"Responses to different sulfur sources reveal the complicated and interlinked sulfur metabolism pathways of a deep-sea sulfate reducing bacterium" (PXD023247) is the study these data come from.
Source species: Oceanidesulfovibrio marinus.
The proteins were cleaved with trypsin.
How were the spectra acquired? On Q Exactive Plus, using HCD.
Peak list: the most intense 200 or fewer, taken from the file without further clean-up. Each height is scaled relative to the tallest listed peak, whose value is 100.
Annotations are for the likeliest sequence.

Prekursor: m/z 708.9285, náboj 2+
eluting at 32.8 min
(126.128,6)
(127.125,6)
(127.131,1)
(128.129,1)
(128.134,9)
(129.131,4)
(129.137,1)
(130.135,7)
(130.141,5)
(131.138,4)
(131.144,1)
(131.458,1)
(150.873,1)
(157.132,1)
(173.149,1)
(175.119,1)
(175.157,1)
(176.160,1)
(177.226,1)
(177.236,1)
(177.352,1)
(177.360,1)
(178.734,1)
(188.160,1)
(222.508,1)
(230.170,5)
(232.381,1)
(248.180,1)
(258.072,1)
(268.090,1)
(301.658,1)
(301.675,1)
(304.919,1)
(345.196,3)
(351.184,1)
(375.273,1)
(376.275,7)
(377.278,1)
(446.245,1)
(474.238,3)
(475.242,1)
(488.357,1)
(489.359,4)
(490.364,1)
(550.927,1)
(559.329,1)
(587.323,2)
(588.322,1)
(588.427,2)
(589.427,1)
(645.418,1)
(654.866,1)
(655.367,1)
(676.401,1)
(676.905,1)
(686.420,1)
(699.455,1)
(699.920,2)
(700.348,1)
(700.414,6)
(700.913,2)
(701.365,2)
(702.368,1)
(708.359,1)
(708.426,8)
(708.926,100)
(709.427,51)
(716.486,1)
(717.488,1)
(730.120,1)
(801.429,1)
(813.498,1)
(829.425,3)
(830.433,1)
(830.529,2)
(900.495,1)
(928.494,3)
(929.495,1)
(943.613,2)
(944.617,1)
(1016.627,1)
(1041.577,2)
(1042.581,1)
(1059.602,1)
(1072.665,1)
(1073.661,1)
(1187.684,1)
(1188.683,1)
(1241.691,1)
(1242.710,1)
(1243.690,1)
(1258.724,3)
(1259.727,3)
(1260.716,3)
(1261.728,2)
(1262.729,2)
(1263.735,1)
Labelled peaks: 376.275: y1 +K(tmt) | 489.359: y2 +I | 588.427: y3 +V | 716.486: y4 +Q | 830.529: y5 +N | 943.613: y6 +L | 1072.665: y7 +E | 345.196: b1 +(tmt)-D | 474.238: b2 +E | 587.323: b3 +L | 701.365: b4 +N | 829.425: b5 +Q | 928.494: b6 +V | 1041.577: b7 +I | 699.455: y4-NH3 | 813.498: y5-NH3 | 446.245: a2 | 559.329: a3 | 801.429: a5 | 900.495: a6 | 699.920: precursor-H2O++ | 700.414: precursor-NH3++ | 708.926: precursor++ | 230.170: cleaved tag | 126.128: reporter ion | 127.125: reporter ion | 127.131: reporter ion | 128.129: reporter ion | 128.134: reporter ion | 129.131: reporter ion | 129.137: reporter ion | 130.135: reporter ion | 130.141: reporter ion | 131.138: reporter ion | 131.144: reporter ion | 377.278: y1 M+1 | 475.242: b2 M+1 | 490.364: y2 M+1 | 588.322: b3 M+1 | 589.427: y3 M+1 | 700.913: precursor-NH3++ M+1 | 702.368: b4 M+1 | 709.427: precursor++ M+1 | 717.488: y4 M+1 | 830.433: b5 M+1 | 929.495: b6 M+1 | 944.617: y6 M+1 | 1042.581: b7 M+1 | 1073.661: y7 M+1
Proposed peptide: (tmt)-DELNQVIK(tmt), near certain, 99%
Modifications: a TMT 6/10/11-plex tag on the N-terminus and a TMT 6/10/11-plex tag on K8
Chemical formula: C57[13C]8H111N13[15N]2O19
Calculated monoisotopic mass: 1415.8390 Da
Precursor error: +2.4 ppm
Intensity explained: 87%
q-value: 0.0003
Protein match: Lysine--tRNA ligase (lysS, A0ABX6NL36)
Position in protein: 9-16
Order not shown by the fragments: none